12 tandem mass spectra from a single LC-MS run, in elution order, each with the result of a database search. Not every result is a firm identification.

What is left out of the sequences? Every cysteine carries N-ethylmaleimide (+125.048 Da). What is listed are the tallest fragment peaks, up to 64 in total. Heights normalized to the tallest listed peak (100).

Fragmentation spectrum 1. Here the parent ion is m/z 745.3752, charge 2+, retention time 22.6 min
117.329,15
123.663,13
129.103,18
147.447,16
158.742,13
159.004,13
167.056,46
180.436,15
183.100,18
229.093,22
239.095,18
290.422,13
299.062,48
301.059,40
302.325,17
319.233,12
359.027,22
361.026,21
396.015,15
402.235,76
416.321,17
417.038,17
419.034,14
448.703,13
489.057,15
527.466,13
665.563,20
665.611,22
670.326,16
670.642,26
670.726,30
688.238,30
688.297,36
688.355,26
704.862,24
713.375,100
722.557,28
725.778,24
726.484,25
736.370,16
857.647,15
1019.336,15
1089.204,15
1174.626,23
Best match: NNSGM[+15.9949]LQQAKPTGK
Reliability: uncertain
Other possibilities: none
Peak assignments:
117.329,15 unassigned
123.663,13 unassigned
129.103,18 y1-H2O
147.447,16 unassigned
158.742,13 unassigned
159.004,13 unassigned
167.056,46 unassigned
180.436,15 unassigned
183.100,18 unassigned
229.093,22 b2
239.095,18 unassigned
290.422,13 unassigned
299.062,48 unassigned
301.059,40 unassigned
302.325,17 unassigned
319.233,12 unassigned
359.027,22 unassigned
361.026,21 unassigned
396.015,15 unassigned
402.235,76 y4
416.321,17 unassigned
417.038,17 unassigned
419.034,14 unassigned
448.703,13 unassigned
489.057,15 unassigned
527.466,13 unassigned
665.563,20 unassigned
665.611,22 unassigned
670.326,16 unassigned
670.642,26 unassigned
670.726,30 unassigned
688.238,30 unassigned
688.297,36 unassigned
688.355,26 y13++
704.862,24 unassigned
713.375,100 precursor-CH4SO++
722.557,28 unassigned
725.778,24 unassigned
726.484,25 unassigned
736.370,16 precursor-H2O++
857.647,15 unassigned
1019.336,15 unassigned
1089.204,15 unassigned
1174.626,23 y11

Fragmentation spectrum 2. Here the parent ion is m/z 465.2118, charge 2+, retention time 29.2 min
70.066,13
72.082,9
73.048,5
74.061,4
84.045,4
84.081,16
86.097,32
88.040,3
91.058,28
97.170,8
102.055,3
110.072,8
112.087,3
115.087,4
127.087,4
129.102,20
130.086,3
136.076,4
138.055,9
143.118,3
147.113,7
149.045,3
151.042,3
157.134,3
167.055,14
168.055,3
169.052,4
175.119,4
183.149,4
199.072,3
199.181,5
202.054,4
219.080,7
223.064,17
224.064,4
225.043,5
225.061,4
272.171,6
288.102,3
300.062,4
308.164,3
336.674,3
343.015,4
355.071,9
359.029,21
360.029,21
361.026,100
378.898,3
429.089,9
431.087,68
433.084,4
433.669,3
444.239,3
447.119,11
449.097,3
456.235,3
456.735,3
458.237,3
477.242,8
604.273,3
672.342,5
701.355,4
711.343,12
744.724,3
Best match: AM[+15.9949]SFGASSR
Reliability: outside chance
Other possibilities: none
Peak assignments:
70.066,13 unassigned
72.082,9 unassigned
73.048,5 unassigned
74.061,4 unassigned
84.045,4 unassigned
84.081,16 unassigned
86.097,32 unassigned
88.040,3 unassigned
91.058,28 unassigned
97.170,8 unassigned
102.055,3 unassigned
110.072,8 unassigned
112.087,3 imm(R-NH3)
115.087,4 unassigned
127.087,4 unassigned
129.102,20 unassigned
130.086,3 unassigned
136.076,4 unassigned
138.055,9 unassigned
143.118,3 unassigned
147.113,7 unassigned
149.045,3 unassigned
151.042,3 unassigned
157.134,3 unassigned
167.055,14 unassigned
168.055,3 unassigned
169.052,4 unassigned
175.119,4 y1
183.149,4 unassigned
199.072,3 unassigned
199.181,5 unassigned
202.054,4 unassigned
219.080,7 b2
223.064,17 unassigned
224.064,4 unassigned
225.043,5 unassigned
225.061,4 unassigned
272.171,6 unassigned
288.102,3 b3-H2O
300.062,4 unassigned
308.164,3 unassigned
336.674,3 unassigned
343.015,4 unassigned
355.071,9 unassigned
359.029,21 unassigned
360.029,21 unassigned
361.026,100 unassigned
378.898,3 unassigned
429.089,9 unassigned
431.087,68 unassigned
433.084,4 unassigned
433.669,3 unassigned
444.239,3 unassigned
447.119,11 unassigned
449.097,3 unassigned
456.235,3 unassigned
456.735,3 unassigned
458.237,3 unassigned
477.242,8 y5
604.273,3 b7-CH4SO
672.342,5 unassigned
701.355,4 unassigned
711.343,12 y7
744.724,3 unassigned

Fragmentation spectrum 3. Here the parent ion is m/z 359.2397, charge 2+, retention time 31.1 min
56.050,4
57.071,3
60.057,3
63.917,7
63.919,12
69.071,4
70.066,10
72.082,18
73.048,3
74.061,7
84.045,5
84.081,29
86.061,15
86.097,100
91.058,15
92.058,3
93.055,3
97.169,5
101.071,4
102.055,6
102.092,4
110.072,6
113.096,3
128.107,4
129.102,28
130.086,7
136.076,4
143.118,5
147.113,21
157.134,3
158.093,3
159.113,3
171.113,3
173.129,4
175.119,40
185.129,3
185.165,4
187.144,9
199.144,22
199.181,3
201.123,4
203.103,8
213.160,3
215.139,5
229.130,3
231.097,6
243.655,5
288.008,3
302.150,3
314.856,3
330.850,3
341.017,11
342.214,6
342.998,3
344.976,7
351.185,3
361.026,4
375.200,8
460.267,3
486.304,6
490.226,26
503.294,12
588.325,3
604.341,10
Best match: unidentified

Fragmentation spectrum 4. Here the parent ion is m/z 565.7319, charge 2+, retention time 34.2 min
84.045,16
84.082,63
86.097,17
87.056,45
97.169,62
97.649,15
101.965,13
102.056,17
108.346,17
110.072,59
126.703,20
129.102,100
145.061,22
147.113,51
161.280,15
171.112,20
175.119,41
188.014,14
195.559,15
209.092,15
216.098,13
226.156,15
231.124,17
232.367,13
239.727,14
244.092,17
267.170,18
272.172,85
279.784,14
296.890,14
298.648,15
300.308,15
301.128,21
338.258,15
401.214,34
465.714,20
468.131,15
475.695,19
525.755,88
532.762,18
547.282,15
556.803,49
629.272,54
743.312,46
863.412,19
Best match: SGNENCEPR
Reliability: probable
Other possibilities: none
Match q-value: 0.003
From protein: Zinc finger matrin-type protein CG9776 (CG9776, Q9V468)
Peak assignments:
84.045,16 imm(E-H2O)
84.082,63 unassigned
86.097,17 unassigned
87.056,45 imm(N)
97.169,62 unassigned
97.649,15 unassigned
101.965,13 unassigned
102.056,17 imm(E)
108.346,17 unassigned
110.072,59 unassigned
126.703,20 unassigned
129.102,100 unassigned
145.061,22 b2
147.113,51 unassigned
161.280,15 unassigned
171.112,20 unassigned
175.119,41 y1
188.014,14 unassigned
195.559,15 unassigned
209.092,15 unassigned
216.098,13 unassigned
226.156,15 unassigned
231.124,17 unassigned
232.367,13 unassigned
239.727,14 unassigned
244.092,17 unassigned
267.170,18 unassigned
272.172,85 y2
279.784,14 unassigned
296.890,14 unassigned
298.648,15 unassigned
300.308,15 unassigned
301.128,21 unassigned
338.258,15 unassigned
401.214,34 y3
465.714,20 unassigned
468.131,15 unassigned
475.695,19 unassigned
525.755,88 unassigned
532.762,18 unassigned
547.282,15 unassigned
556.803,49 unassigned
629.272,54 y4
743.312,46 y5
863.412,19 unassigned

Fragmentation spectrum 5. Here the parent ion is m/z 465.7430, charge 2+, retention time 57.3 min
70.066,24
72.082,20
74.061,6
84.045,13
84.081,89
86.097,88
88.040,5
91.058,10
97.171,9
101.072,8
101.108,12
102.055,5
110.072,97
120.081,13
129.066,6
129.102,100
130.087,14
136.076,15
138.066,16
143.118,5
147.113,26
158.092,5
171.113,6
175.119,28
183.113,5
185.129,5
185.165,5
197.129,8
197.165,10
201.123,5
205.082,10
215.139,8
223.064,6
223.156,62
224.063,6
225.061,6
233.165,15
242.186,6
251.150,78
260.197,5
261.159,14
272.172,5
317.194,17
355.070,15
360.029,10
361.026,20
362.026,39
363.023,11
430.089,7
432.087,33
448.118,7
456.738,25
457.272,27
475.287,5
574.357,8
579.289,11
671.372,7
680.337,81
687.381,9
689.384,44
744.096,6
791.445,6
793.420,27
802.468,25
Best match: HLTFDAAR
Reliability: probable
Other possibilities: none
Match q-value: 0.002
From protein: Pericentrin-like protein, isoform F (Plp, Q400N2)
Peak assignments:
70.066,24 unassigned
72.082,20 unassigned
74.061,6 imm(T)
84.045,13 unassigned
84.081,89 unassigned
86.097,88 imm(L/I)
88.040,5 imm(D)
91.058,10 unassigned
97.171,9 unassigned
101.072,8 unassigned
101.108,12 unassigned
102.055,5 unassigned
110.072,97 imm(H)
120.081,13 imm(F)
129.066,6 unassigned
129.102,100 unassigned
130.087,14 unassigned
136.076,15 unassigned
138.066,16 unassigned
143.118,5 unassigned
147.113,26 unassigned
158.092,5 y1-NH3
171.113,6 unassigned
175.119,28 y1
183.113,5 unassigned
185.129,5 unassigned
185.165,5 unassigned
197.129,8 internal-LT-H2O
197.165,10 unassigned
201.123,5 unassigned
205.082,10 unassigned
215.139,8 internal-LT
223.064,6 unassigned
223.156,62 a2
224.063,6 unassigned
225.061,6 unassigned
233.165,15 unassigned
242.186,6 unassigned
251.150,78 b2
260.197,5 unassigned
261.159,14 unassigned
272.172,5 unassigned
317.194,17 y3
355.070,15 unassigned
360.029,10 unassigned
361.026,20 unassigned
362.026,39 unassigned
363.023,11 unassigned
430.089,7 unassigned
432.087,33 unassigned
448.118,7 unassigned
456.738,25 precursor-H2O++
457.272,27 unassigned
475.287,5 unassigned
574.357,8 unassigned
579.289,11 y5
671.372,7 unassigned
680.337,81 y6
687.381,9 unassigned
689.384,44 unassigned
744.096,6 unassigned
791.445,6 unassigned
793.420,27 y7
802.468,25 unassigned
Apparently also in the isolation window: KIDVSQIK, charge 2, m/z 465.78; its peaks: 147.113 is y1, 242.186 is b2, 260.197 is y2, 475.287 is y4, 574.357 is y5, 671.372 is b6, 689.384 is y6, 802.468 is y7

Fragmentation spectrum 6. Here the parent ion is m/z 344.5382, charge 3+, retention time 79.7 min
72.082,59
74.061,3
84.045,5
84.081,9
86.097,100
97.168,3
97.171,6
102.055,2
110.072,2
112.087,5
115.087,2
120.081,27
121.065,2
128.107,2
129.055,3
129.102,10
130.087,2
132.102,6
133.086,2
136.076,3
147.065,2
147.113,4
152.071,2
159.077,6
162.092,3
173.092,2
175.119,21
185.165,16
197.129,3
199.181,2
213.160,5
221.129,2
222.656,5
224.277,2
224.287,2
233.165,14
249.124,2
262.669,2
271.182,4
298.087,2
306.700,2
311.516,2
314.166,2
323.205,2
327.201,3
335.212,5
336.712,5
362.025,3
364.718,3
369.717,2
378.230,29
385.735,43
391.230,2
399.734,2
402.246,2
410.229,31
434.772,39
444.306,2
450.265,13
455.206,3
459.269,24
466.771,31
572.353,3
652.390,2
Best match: VLM[+15.9949]VELRR
Reliability: favoured
Other possibilities: none
Peak assignments:
72.082,59 imm(V)
74.061,3 unassigned
84.045,5 imm(E-H2O)
84.081,9 unassigned
86.097,100 imm(L/I)
97.168,3 unassigned
97.171,6 unassigned
102.055,2 imm(E)
110.072,2 unassigned
112.087,5 imm(R-NH3)
115.087,2 unassigned
120.081,27 unassigned
121.065,2 unassigned
128.107,2 unassigned
129.055,3 unassigned
129.102,10 unassigned
130.087,2 unassigned
132.102,6 unassigned
133.086,2 unassigned
136.076,3 unassigned
147.065,2 unassigned
147.113,4 unassigned
152.071,2 unassigned
159.077,6 unassigned
162.092,3 unassigned
173.092,2 unassigned
175.119,21 y1
185.165,16 a2
197.129,3 unassigned
199.181,2 unassigned
213.160,5 b2
221.129,2 unassigned
222.656,5 y3++
224.277,2 unassigned
224.287,2 unassigned
233.165,14 unassigned
249.124,2 unassigned
262.669,2 unassigned
271.182,4 unassigned
298.087,2 unassigned
306.700,2 unassigned
311.516,2 y7+++
314.166,2 unassigned
323.205,2 precursor-CH4SO+++
327.201,3 unassigned
335.212,5 unassigned
336.712,5 y5++
362.025,3 unassigned
364.718,3 unassigned
369.717,2 unassigned
378.230,29 y6-CH4SO++
385.735,43 unassigned
391.230,2 unassigned
399.734,2 unassigned
402.246,2 unassigned
410.229,31 y6++
434.772,39 y7-CH4SO++
444.306,2 y3
450.265,13 unassigned
455.206,3 unassigned
459.269,24 unassigned
466.771,31 y7++
572.353,3 unassigned
652.390,2 unassigned

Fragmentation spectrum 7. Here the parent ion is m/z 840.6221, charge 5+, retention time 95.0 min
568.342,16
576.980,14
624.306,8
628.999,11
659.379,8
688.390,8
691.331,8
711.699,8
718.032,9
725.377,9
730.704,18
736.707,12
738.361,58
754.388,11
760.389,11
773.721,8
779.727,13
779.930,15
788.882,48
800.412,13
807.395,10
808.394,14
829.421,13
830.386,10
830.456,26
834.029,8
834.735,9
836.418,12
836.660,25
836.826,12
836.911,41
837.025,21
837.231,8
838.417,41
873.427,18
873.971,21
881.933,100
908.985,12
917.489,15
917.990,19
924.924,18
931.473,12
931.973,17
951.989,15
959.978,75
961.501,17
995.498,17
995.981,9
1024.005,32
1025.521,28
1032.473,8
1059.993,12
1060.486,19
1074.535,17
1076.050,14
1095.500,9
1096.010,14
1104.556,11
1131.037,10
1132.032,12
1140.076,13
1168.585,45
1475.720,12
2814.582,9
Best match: no reliable match

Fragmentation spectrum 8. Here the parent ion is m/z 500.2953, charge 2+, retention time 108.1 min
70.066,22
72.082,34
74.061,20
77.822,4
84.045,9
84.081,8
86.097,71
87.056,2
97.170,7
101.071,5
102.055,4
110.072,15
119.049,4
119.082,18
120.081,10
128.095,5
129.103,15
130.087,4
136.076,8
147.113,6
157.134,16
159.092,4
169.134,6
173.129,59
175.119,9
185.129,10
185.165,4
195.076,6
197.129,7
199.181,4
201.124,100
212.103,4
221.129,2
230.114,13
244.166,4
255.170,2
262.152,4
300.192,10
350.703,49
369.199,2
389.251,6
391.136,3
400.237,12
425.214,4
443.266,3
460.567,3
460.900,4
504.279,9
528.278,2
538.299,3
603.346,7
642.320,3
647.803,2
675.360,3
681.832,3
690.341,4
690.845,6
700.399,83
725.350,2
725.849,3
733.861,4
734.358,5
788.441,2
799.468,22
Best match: unidentified

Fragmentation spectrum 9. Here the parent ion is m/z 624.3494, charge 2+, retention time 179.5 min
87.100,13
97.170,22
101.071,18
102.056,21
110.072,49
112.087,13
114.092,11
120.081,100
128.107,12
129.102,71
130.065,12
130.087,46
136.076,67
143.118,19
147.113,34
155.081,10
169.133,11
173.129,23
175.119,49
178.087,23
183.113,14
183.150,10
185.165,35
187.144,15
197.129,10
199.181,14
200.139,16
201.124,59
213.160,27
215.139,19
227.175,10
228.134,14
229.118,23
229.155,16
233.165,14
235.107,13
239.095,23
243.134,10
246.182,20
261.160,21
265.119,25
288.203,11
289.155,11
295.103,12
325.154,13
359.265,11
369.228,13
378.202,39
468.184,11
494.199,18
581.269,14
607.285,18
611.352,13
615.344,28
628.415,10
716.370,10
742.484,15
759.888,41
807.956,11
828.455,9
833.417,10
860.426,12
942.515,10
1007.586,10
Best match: unknown

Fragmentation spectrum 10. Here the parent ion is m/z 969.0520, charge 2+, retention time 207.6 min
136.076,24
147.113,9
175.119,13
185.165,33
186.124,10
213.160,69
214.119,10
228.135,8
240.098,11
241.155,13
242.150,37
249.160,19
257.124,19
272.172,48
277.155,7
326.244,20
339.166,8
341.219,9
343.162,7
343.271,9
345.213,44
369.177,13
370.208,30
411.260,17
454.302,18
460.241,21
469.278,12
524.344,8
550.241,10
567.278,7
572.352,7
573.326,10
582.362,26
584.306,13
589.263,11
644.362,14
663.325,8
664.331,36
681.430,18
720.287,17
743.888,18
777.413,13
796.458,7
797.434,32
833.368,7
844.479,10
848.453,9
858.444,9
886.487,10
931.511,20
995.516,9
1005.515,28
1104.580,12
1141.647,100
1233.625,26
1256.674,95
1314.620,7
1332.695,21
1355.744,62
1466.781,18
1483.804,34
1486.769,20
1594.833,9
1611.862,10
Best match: unassigned

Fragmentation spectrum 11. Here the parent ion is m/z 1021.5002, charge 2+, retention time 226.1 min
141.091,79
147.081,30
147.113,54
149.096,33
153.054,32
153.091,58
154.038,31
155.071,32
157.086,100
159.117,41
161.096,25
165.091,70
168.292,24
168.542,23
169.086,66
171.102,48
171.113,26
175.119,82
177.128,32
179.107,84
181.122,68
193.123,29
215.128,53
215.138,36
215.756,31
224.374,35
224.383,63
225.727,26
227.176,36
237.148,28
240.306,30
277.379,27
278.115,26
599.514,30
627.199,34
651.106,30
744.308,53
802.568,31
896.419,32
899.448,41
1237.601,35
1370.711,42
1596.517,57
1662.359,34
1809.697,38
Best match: no confident match

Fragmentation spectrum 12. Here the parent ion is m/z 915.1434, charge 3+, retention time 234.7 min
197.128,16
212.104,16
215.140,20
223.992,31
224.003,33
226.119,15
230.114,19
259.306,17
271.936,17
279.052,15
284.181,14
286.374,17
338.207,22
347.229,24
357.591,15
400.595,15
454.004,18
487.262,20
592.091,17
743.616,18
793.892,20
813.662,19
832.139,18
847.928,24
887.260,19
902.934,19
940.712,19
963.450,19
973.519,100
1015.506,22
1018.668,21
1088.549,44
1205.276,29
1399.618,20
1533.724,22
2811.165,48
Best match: not identified

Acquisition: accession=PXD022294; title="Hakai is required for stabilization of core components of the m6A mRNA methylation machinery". The material is from Drosophila melanogaster. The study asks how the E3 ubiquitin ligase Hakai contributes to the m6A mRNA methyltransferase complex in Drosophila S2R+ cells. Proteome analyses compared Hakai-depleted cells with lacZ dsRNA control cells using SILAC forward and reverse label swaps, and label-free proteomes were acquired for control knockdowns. Experimental condition: strain: S2R+; material: cells; genotype: control knockdown (lacZ dsRNA). Enzymatic digestion was performed using trypsin. Instrument: Q Exactive Plus; fragmentation: HCD.